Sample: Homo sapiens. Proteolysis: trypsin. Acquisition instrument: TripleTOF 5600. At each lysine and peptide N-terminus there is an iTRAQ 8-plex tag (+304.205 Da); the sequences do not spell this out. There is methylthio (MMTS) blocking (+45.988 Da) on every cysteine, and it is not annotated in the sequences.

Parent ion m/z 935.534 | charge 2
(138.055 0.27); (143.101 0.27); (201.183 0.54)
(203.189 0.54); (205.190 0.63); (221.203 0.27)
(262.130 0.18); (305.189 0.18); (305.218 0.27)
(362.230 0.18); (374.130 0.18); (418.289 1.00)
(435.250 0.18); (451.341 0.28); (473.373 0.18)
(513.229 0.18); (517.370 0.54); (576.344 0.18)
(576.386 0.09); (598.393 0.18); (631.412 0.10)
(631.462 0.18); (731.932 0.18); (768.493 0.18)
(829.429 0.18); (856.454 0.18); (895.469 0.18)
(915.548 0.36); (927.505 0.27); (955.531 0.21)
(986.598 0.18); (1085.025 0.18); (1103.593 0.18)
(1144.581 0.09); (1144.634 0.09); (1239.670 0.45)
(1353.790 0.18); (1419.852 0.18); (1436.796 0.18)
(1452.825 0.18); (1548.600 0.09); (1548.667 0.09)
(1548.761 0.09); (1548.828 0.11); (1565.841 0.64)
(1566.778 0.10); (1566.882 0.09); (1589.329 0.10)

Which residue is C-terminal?
The residue is lysine (K).

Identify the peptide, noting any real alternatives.
LVNHFVEEFK
Estimated probability: 95%
Not ruled out: none

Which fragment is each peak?
418.29 (b1), 517.37 (b2), 598.39 (y2), 631.41 (b3), 915.55 (b5), 955.53 (y5), 1239.67 (y7)

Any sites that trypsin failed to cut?
Zero.

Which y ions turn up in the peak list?
y2, y5 and y7.

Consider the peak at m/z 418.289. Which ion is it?
The signal at m/z 418.289 is annotated b1: the first residue (L), charge 1+.

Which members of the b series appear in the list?
b1, b2, b3 and b5.